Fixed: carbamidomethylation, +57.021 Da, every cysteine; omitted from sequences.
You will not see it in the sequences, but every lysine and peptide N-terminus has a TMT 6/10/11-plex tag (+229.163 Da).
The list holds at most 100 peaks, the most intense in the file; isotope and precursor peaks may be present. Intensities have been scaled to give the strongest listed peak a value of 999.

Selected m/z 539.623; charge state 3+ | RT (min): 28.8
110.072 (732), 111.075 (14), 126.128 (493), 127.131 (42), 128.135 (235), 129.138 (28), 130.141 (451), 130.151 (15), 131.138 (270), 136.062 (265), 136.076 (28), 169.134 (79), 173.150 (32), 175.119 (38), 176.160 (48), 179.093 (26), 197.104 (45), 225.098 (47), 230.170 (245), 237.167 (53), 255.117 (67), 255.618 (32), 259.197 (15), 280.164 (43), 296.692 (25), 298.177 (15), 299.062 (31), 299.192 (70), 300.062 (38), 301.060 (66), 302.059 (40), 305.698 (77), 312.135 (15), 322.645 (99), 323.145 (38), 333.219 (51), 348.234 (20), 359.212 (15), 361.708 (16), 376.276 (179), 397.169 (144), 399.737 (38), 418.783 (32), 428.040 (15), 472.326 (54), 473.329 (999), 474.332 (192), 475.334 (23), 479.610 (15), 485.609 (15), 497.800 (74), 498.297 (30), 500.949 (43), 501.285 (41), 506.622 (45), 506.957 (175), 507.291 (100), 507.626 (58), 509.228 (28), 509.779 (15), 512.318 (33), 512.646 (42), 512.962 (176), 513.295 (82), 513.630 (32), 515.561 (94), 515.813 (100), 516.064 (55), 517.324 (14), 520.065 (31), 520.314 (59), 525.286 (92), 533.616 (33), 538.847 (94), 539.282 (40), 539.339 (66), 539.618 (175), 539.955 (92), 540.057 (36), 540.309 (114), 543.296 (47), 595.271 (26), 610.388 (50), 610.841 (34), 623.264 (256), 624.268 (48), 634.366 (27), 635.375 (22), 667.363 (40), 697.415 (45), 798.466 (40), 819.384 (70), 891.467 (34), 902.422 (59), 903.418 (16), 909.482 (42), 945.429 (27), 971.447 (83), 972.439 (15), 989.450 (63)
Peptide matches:
* S(ph)PEPVTSHPK - strong, 90%
Mods: phosphorylation on S1
Theoretical neutral mass: 1615.8377 Da
Intensity explained: 68%
Bonds covered: 7 of 9
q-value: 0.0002
Protein's organism: Mus musculus
Observed mass: 1615.847 Da
Order not fixed by the main ion series: P2-E3, P4-V5
What each peak is: 376.276 = y(1) +K, 473.329 = y(2) +P, 237.167 = y(2) 2+, 610.388 = y(3) +H, 305.698 = y(3) 2+, 697.415 = y(4) +S, 798.466 = y(5) +T, 399.737 = y(5) 2+, 497.800 = y(7) 2+ +PV, 610.841 = y(9) 2+ +PE, 397.169 = b(1) +S(ph), 623.264 = b(3) +PE, 819.384 = b(5) +PV, 525.286 = b(3)-H3PO4, 902.422 = b(6)-H2O, 909.482 = b(7)-H3PO4, 989.450 = b(7)-H2O, 595.271 = a(3), 506.957 = parent-H3PO4 3+, 533.616 = parent-H2O 3+, 539.618 = parent 3+, 197.104 = int SH-CO, 225.098 = int SH, 280.164 = int PVT-H2O, 298.177 = int PVT, 110.072 = H immonium, 230.170 = tag ion, 126.128 = tag reporter, 127.131 = tag reporter, 128.135 = tag reporter, 129.138 = tag reporter, 130.141 = tag reporter, 131.138 = tag reporter, 111.075 = H immonium isotope, 474.332 = y(2) isotope, 475.334 = y(2) 2nd isotope, 498.297 = y(7) 2+ isotope, 507.291 = parent-H3PO4 3+ isotope, 507.626 = parent-H3PO4 3+ 2nd isotope, 539.955 = parent 3+ isotope, 624.268 = b(3) isotope, 903.418 = b(6)-H2O isotope

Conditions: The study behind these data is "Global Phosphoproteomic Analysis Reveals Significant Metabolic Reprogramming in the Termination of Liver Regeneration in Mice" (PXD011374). The sample analysed here came from Mus musculus. Sample details: material: liver; extract: phosphopeptides (IMAC enrichment). Digestion was done with trypsin. Data were collected with HCD fragmentation on Q Exactive Plus.